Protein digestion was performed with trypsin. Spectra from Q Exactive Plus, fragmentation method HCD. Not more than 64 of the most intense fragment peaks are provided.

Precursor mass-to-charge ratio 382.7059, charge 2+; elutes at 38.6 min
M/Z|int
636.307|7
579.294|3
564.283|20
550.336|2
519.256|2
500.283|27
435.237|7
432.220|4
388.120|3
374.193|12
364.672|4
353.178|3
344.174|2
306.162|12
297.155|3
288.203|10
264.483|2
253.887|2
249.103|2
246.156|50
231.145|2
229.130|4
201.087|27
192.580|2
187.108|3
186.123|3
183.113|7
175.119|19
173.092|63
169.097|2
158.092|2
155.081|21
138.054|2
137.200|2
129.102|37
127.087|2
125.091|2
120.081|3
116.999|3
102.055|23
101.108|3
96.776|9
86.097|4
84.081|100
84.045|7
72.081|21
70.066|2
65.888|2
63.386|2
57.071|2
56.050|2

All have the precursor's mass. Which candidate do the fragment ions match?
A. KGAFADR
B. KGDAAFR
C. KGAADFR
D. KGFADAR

D (KGFADAR). Matching the b and y ions to the spectrum gives 4 for A, 4 for B, 4 for C and 7 for D.

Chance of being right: 99%
Peak labels:
mz,ion
84.081,Imm-K-NH3
101.108,a1
120.081,Imm-F
158.092,y1-NH3
169.097,b2-NH3
175.119,y1
186.123,b2
229.130,y2-NH3
246.156,y2
374.193,p-NH3++
432.220,y4
519.256,b5
579.294,y5
636.307,y6